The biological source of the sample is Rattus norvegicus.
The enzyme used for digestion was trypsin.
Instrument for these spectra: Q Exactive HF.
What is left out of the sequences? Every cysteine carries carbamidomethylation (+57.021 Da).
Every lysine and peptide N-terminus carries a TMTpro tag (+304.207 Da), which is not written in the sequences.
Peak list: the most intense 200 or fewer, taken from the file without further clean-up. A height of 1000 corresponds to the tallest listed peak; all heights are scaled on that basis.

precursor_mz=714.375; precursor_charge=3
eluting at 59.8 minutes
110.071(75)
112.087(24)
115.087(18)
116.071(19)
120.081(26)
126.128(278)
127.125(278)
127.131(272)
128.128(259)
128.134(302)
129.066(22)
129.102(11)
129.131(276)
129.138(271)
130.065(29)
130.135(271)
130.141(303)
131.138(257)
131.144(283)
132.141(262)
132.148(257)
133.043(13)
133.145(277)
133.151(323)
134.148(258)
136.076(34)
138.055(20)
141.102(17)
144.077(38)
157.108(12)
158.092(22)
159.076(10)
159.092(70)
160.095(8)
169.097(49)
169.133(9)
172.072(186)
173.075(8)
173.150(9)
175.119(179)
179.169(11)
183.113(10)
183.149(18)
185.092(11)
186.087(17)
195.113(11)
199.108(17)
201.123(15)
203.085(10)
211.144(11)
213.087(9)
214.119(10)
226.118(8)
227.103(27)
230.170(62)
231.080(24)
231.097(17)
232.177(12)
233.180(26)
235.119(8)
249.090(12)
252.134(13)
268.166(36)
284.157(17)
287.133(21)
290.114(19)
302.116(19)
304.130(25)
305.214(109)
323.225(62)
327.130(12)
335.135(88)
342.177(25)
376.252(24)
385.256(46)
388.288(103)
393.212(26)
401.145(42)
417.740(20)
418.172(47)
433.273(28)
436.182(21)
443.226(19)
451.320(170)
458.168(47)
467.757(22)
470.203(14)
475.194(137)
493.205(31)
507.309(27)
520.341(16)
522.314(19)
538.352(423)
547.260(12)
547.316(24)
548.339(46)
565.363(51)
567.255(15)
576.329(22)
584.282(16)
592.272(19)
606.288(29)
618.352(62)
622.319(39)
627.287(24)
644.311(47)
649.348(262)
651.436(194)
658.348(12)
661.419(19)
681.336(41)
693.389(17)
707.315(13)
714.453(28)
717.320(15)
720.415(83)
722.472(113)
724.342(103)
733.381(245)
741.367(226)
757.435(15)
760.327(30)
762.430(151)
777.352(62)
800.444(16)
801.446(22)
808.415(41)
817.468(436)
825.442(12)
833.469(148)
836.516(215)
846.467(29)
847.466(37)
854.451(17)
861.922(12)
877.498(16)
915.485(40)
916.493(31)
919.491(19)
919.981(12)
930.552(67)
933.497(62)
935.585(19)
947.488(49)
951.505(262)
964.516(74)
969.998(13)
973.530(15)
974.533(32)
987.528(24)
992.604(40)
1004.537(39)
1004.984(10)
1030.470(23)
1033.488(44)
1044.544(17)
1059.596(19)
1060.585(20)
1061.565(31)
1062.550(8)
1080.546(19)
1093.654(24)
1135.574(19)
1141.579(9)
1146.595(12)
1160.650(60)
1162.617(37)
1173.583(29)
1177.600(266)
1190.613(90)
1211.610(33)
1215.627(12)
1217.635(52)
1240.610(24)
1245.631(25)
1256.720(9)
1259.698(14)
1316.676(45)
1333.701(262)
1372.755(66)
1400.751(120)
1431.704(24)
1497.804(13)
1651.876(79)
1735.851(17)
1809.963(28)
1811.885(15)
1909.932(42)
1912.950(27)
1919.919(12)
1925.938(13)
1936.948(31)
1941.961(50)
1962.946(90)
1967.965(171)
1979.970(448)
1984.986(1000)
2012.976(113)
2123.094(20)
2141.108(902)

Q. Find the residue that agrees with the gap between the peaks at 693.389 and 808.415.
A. Measured gap 115.026 versus residue mass 115.027: a match to aspartate (D).

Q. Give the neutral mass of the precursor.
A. 2140.103 Da, the result of (m/z minus 1.00728) times 3.

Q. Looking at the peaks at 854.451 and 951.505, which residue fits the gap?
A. Gap of 97.054 observed, consistent with residue mass 97.053 for proline (P).

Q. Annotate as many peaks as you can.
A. 175.119 (y1), 547.260 (y4), 644.311 (y5), 741.367 (y6), 854.451 (y7), 951.505 (y8), 1080.546 (y9), 1177.600 (y10), 1333.701 (y11), 1735.851 (y14), 507.309 (b2), 693.389 (b3), 808.415 (b4), 964.516 (b5), 1061.565 (b6), 1190.613 (b7), 1400.751 (b9), 1497.804 (b10), 1651.876 (b12), 157.108 (y1-H2O), 158.092 (y1-NH3), 287.133 (y2-NH3), 627.287 (y5-NH3), 724.342 (y6-NH3), 933.497 (y8-H2O), 1316.676 (y11-NH3), 658.348 (y11-H2O 2+), 1431.704 (y12-NH3), 947.488 (b5-NH3), 1044.544 (b6-NH3), 1173.583 (b7-NH3), 1162.617 (a7), 1372.755 (a9), 2141.108 (p), 252.134 (int. PPG), 470.203 (int. PGWE), 567.255 (int. PPGWE), 112.087 (Imm-R-NH3), 159.092 (Imm-W), 305.214 (whole tag), 126.128 (reporter ion), 127.125 (reporter ion), 127.131 (reporter ion), 128.128 (reporter ion), 128.134 (reporter ion), 129.131 (reporter ion), 129.138 (reporter ion), 130.135 (reporter ion), 130.141 (reporter ion), 131.138 (reporter ion), 131.144 (reporter ion), 132.141 (reporter ion), 132.148 (reporter ion), 133.145 (reporter ion), 133.151 (reporter ion), 134.148 (reporter ion), 160.095 (Imm-W M+1)

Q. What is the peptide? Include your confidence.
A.
* TTWDRPEPLPPGWER (confidence 99%)

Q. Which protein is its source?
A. E3 ubiquitin-protein ligase (Itch, A0A0G2K9T1), residues 313 to 327.

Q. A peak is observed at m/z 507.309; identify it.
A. Peak at m/z 507.309, assigned b2: the first 2 residues (TT), charge 1+.

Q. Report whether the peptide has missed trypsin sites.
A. No.

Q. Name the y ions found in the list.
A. y1, y4, y5, y6, y7, y8, y9, y10, y11 and y14.